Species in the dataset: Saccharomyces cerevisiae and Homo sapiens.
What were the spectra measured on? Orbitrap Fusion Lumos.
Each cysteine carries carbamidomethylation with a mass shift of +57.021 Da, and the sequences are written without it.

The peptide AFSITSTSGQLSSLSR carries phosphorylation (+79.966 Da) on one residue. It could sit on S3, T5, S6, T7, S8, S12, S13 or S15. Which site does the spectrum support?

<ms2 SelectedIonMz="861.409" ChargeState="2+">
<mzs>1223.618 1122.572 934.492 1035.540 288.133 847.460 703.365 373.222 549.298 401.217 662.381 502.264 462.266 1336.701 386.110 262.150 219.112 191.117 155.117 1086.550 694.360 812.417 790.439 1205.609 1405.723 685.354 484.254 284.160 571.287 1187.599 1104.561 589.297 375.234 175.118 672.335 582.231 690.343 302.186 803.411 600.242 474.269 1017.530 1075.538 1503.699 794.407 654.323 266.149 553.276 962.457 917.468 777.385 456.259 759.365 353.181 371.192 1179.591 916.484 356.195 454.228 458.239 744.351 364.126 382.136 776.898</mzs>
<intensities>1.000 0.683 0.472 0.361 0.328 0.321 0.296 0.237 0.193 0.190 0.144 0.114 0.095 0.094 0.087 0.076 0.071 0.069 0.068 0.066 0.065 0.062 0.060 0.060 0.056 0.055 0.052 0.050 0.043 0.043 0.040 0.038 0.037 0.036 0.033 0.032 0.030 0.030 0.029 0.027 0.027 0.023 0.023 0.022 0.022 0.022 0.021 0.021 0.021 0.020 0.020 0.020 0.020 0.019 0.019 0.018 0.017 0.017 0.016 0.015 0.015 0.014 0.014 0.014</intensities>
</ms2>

Compatible with b3 at 386.110, y12 at 1223.618 and y13 at 1336.701: S3. Not compatible: T5. The modification must be on S3, not on S6, to fit y11 at 1122.572, y12 at 1223.618 and y13 at 1336.701. What is seen for y10 at 1035.540, y11 at 1122.572 and y12 at 1223.618 fits S3 and does not fit T7. The modification sits at S3, so the peptide is AFS[Phospho]ITSTSGQLSSLSR.

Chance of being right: 0.99
Fragment assignments:
| m/z | ion |
|---|---|
| 175.118 | y1 |
| 191.117 | a2 |
| 219.112 | b2 |
| 262.150 | y2 |
| 288.133 | b3-H3PO4 |
| 364.126 | internal-S[Phospho]IT-H2O |
| 375.234 | y3 |
| 382.136 | internal-S[Phospho]IT |
| 386.110 | b3 |
| 401.217 | b4-H3PO4 |
| 462.266 | y4 |
| 502.264 | b5-H3PO4 |
| 549.298 | y5 |
| 553.276 | y11-NH3(2+) |
| 582.231 | b5-H2O |
| 589.297 | b6-H3PO4 |
| 600.242 | b5 |
| 662.381 | y6 |
| 690.343 | b7-H3PO4 |
| 703.365 | y14-H3PO4(2+) |
| 776.898 | y15-H3PO4(2+) |
| 790.439 | y7 |
| 812.417 | prec-H3PO4(2+) |
| 847.460 | y8 |
| 916.484 | y9-H2O |
| 917.468 | y9-NH3 |
| 934.492 | y9 |
| 962.457 | b10-H3PO4 |
| 1017.530 | y10-H2O |
| 1035.540 | y10 |
| 1075.538 | b11-H3PO4 |
| 1104.561 | y11-H2O |
| 1122.572 | y11 |
| 1205.609 | y12-H2O |
| 1223.618 | y12 |
| 1336.701 | y13 |
| 1405.723 | y14-H3PO4 |
| 1503.699 | y14 |